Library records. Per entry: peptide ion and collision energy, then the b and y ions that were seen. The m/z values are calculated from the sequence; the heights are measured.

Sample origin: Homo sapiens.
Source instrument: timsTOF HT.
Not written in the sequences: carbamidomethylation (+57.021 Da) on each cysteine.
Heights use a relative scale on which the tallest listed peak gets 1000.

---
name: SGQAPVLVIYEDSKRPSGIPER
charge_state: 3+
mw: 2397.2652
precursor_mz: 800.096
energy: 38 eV
ms2:
  - mz: 273.119
    rel: 301
    assignment: "b3+"
  - mz: 344.156
    rel: 393
    assignment: "b4+"
  - mz: 401.214
    rel: 209
    assignment: "y3+"
  - mz: 441.209
    rel: 262
    assignment: "b5+"
  - mz: 514.298
    rel: 447
    assignment: "y4+"
  - mz: 540.278
    rel: 345
    assignment: "b6+"
  - mz: 563.820
    rel: 505
    assignment: "y10++"
  - mz: 653.362
    rel: 364
    assignment: "b7+"
  - mz: 685.855
    rel: 384
    assignment: "y12++"
  - mz: 752.430
    rel: 189
    assignment: "b8+"
  - mz: 755.405
    rel: 141
    assignment: "y7+"
  - mz: 767.386
    rel: 384
    assignment: "y13++"
  - mz: 823.928
    rel: 893
    assignment: "y14++"
  - mz: 865.514
    rel: 141
    assignment: "b9+"
  - mz: 873.463
    rel: 408
    assignment: "y15++"
  - mz: 911.506
    rel: 136
    assignment: "y8+"
  - mz: 930.005
    rel: 699
    assignment: "y16++"
  - mz: 979.539
    rel: 602
    assignment: "y17++"
  - mz: 1028.065
    rel: 1000
    assignment: "y18++"
  - mz: 1028.578
    rel: 223
    assignment: "b10+"
  - mz: 1063.584
    rel: 713
    assignment: "y19++"
  - mz: 1127.613
    rel: 165
    assignment: "y20++"
  - mz: 1241.660
    rel: 204
    assignment: "y11+"

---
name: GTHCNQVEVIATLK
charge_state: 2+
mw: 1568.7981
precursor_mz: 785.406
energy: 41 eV
ms2:
  - mz: 260.197
    rel: 480
    assignment: "y2+"
  - mz: 296.135
    rel: 688
    assignment: "b3+"
  - mz: 361.245
    rel: 506
    assignment: "y3+"
  - mz: 432.282
    rel: 506
    assignment: "y4+"
  - mz: 456.166
    rel: 338
    assignment: "b4+"
  - mz: 545.366
    rel: 506
    assignment: "y5+"
  - mz: 570.209
    rel: 662
    assignment: "b5+"
  - mz: 644.434
    rel: 571
    assignment: "y6+"
  - mz: 698.267
    rel: 428
    assignment: "b6+"
  - mz: 773.477
    rel: 844
    assignment: "y7+"
  - mz: 797.336
    rel: 584
    assignment: "b7+"
  - mz: 872.545
    rel: 428
    assignment: "y8+"
  - mz: 926.378
    rel: 1000
    assignment: "b8+"
  - mz: 1000.604
    rel: 779
    assignment: "y9+"
  - mz: 1025.447
    rel: 493
    assignment: "b9+"
  - mz: 1114.647
    rel: 870
    assignment: "y10+"
  - mz: 1138.531
    rel: 974
    assignment: "b10+"
  - mz: 1209.568
    rel: 351
    assignment: "b11+"
  - mz: 1274.677
    rel: 896
    assignment: "y11+"

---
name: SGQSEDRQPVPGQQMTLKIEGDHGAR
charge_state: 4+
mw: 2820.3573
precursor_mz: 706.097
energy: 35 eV
ms2:
  - mz: 440.236
    rel: 714
    assignment: "y4+"
  - mz: 444.694
    rel: 610
    assignment: "b8++"
  - mz: 728.372
    rel: 1000
    assignment: "y13++"
  - mz: 741.327
    rel: 506
    assignment: "y7+"
  - mz: 747.850
    rel: 896
    assignment: "b14++"
  - mz: 854.411
    rel: 818
    assignment: "y8+"
  - mz: 869.439
    rel: 974
    assignment: "y16++"
  - mz: 888.381
    rel: 948
    assignment: "b8+"
  - mz: 982.506
    rel: 351
    assignment: "y9+"
  - mz: 1327.679
    rel: 480
    assignment: "y12+"

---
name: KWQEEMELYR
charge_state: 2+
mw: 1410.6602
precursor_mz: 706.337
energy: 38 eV
ms2:
  - mz: 315.182
    rel: 387
    assignment: "b2+"
  - mz: 338.182
    rel: 216
    assignment: "y2+"
  - mz: 443.240
    rel: 143
    assignment: "b3+"
  - mz: 451.266
    rel: 274
    assignment: "y3+"
  - mz: 572.283
    rel: 115
    assignment: "b4+"
  - mz: 580.309
    rel: 133
    assignment: "y4+"
  - mz: 701.325
    rel: 81
    assignment: "b5+"
  - mz: 711.349
    rel: 702
    assignment: "y5+"
  - mz: 832.366
    rel: 76
    assignment: "b6+"
  - mz: 840.392
    rel: 496
    assignment: "y6+"
  - mz: 961.408
    rel: 207
    assignment: "b7+"
  - mz: 969.435
    rel: 1000
    assignment: "y7+"
  - mz: 1074.492
    rel: 118
    assignment: "b8+"
  - mz: 1097.493
    rel: 456
    assignment: "y8+"
  - mz: 1237.556
    rel: 68
    assignment: "b9+"
  - mz: 1283.573
    rel: 661
    assignment: "y9+"

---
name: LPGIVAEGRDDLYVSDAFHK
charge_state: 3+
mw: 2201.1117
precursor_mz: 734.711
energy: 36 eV
ms2:
  - mz: 211.144
    rel: 104
    assignment: "b2+"
  - mz: 268.166
    rel: 240
    assignment: "b3+"
  - mz: 284.172
    rel: 273
    assignment: "y2+"
  - mz: 381.250
    rel: 209
    assignment: "b4+"
  - mz: 402.206
    rel: 119
    assignment: "y7++"
  - mz: 431.240
    rel: 149
    assignment: "y3+"
  - mz: 480.318
    rel: 114
    assignment: "b5+"
  - mz: 483.738
    rel: 104
    assignment: "y8++"
  - mz: 502.277
    rel: 179
    assignment: "y4+"
  - mz: 504.777
    rel: 110
    assignment: "b10++"
  - mz: 540.280
    rel: 61
    assignment: "y9++"
  - mz: 551.355
    rel: 118
    assignment: "b6+"
  - mz: 562.291
    rel: 365
    assignment: "b11++"
  - mz: 617.304
    rel: 142
    assignment: "y5+"
  - mz: 618.833
    rel: 159
    assignment: "b12++"
  - mz: 680.398
    rel: 76
    assignment: "b7+"
  - mz: 700.364
    rel: 151
    assignment: "b13++"
  - mz: 704.336
    rel: 421
    assignment: "y6+"
  - mz: 749.899
    rel: 68
    assignment: "b14++"
  - mz: 761.868
    rel: 307
    assignment: "y13++"
  - mz: 803.405
    rel: 151
    assignment: "y7+"
  - mz: 826.389
    rel: 170
    assignment: "y14++"
  - mz: 850.928
    rel: 308
    assignment: "b16++"
  - mz: 861.908
    rel: 628
    assignment: "y15++"
  - mz: 886.447
    rel: 92
    assignment: "b17++"
  - mz: 911.442
    rel: 727
    assignment: "y16++"
  - mz: 959.981
    rel: 110
    assignment: "b18++"
  - mz: 966.468
    rel: 122
    assignment: "y8+"
  - mz: 967.984
    rel: 347
    assignment: "y17++"
  - mz: 996.495
    rel: 1000
    assignment: "y18++"
  - mz: 1028.510
    rel: 53
    assignment: "b19++"
  - mz: 1045.021
    rel: 281
    assignment: "y19++"
  - mz: 1079.552
    rel: 109
    assignment: "y9+"
  - mz: 1123.574
    rel: 53
    assignment: "b11+"
  - mz: 1194.579
    rel: 57
    assignment: "y10+"
  - mz: 1236.658
    rel: 53
    assignment: "b12+"
  - mz: 1399.722
    rel: 133
    assignment: "b13+"
  - mz: 1498.790
    rel: 103
    assignment: "b14+"

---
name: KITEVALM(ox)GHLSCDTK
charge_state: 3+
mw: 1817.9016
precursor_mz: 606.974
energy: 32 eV
ms2:
  - mz: 248.160
    rel: 301
    assignment: "y2+"
  - mz: 363.187
    rel: 602
    assignment: "y3+"
  - mz: 523.218
    rel: 631
    assignment: "y4+"
  - mz: 548.795
    rel: 728
    assignment: "b10++"
  - mz: 589.271
    rel: 699
    assignment: "y10++"
  - mz: 610.250
    rel: 340
    assignment: "y5+"
  - mz: 624.789
    rel: 447
    assignment: "y11++"
  - mz: 642.382
    rel: 427
    assignment: "b6+"
  - mz: 674.323
    rel: 466
    assignment: "y12++"
  - mz: 723.334
    rel: 874
    assignment: "y6+"
  - mz: 738.845
    rel: 641
    assignment: "y13++"
  - mz: 755.466
    rel: 369
    assignment: "b7+"
  - mz: 786.381
    rel: 903
    assignment: "b14++"
  - mz: 789.369
    rel: 660
    assignment: "y14++"
  - mz: 845.911
    rel: 1000
    assignment: "y15++"
  - mz: 860.393
    rel: 350
    assignment: "y7+"
  - mz: 902.502
    rel: 320
    assignment: "b8+"
  - mz: 917.415
    rel: 369
    assignment: "y8+"
  - mz: 1064.450
    rel: 359
    assignment: "y9+"
  - mz: 1248.571
    rel: 466
    assignment: "y11+"

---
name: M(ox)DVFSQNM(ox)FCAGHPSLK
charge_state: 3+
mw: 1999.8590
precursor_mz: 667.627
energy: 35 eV
ms2:
  - mz: 362.138
    rel: 556
    assignment: "b3+"
  - mz: 444.282
    rel: 764
    assignment: "y4+"
  - mz: 582.270
    rel: 514
    assignment: "y10++"
  - mz: 639.292
    rel: 972
    assignment: "y11++"
  - mz: 820.371
    rel: 931
    assignment: "y14++"
  - mz: 869.430
    rel: 1000
    assignment: "y8+"
  - mz: 1016.498
    rel: 778
    assignment: "y9+"